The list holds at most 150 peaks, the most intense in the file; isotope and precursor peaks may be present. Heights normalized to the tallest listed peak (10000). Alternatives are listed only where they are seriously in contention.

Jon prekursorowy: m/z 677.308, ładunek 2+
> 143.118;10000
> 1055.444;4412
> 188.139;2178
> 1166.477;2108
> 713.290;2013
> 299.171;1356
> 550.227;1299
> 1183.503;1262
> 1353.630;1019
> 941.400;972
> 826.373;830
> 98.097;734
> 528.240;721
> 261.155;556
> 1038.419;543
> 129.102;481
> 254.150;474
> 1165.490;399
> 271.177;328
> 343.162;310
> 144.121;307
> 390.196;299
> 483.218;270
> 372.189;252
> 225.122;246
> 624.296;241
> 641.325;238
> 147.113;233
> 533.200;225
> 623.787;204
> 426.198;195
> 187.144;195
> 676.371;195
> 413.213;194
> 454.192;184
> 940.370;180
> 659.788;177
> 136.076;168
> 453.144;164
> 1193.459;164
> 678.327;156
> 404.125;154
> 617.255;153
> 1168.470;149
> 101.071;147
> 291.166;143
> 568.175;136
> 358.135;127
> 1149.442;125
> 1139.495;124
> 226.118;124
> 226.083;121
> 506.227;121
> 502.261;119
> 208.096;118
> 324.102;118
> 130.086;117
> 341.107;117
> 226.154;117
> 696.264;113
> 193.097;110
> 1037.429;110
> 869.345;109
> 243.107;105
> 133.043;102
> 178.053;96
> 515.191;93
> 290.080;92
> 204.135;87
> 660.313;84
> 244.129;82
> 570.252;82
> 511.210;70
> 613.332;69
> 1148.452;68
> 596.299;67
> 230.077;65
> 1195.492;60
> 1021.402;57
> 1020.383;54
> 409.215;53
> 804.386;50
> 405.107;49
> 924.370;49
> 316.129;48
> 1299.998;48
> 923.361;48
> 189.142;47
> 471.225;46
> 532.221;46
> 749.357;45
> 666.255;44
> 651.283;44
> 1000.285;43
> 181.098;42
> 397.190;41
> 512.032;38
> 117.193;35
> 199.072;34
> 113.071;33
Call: [Carbamidomethyl]-IQNDIYC[Carbamidomethyl]ENK
Estimated probability: 0.75
Not ruled out: none found
Neutral mass: 1352.601 Da
Peak assignments:
101.071,immonium Q
129.102,y1-H2O
130.086,y1-NH3
133.043,immonium C(cam)
136.076,immonium Y
143.118,a1
144.121,a1 isotope
147.113,y1
230.077,int ND
243.107,int QN
244.129,y2-NH3
261.155,y2
271.177,a2
290.080,int C[Carbamidomethyl]E
299.171,b2
324.102,int YC[Carbamidomethyl]
343.162,int NDI
358.135,int QND
372.189,y3-H2O
390.196,y3
404.125,int C[Carbamidomethyl]EN
413.213,b3
453.144,int YC[Carbamidomethyl]E
506.227,int NDIY
511.210,b4-NH3
528.240,b4
532.221,y4-H2O
533.200,y4-NH3
550.227,y4
613.332,a5
624.296,b5-NH3
641.325,b5
696.264,y5-NH3
713.290,y5
804.386,b6
826.373,y6
924.370,y7-NH3
941.400,y7
1037.429,y8-H2O
1038.419,y8-NH3
1055.444,y8
1165.490,y9-H2O
1166.477,y9-NH3
1183.503,y9

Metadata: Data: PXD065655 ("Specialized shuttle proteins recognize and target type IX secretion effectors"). Species: Flavobacterium johnsoniae. Sample conditions: strain: CJ1827 (streptomycin-resistant derivative of ATCC 17061); material: cell lysate; medium: Casitone Yeast Extract (CYE); extract: anti-GFP co-immunoprecipitation after DSSO cross-linking. Proteolysis was carried out with trypsin. The experiment used Q Exactive Plus as its mass spectrometer. Fragment peaks have been charge-reduced to 1+ wherever their charge could be determined.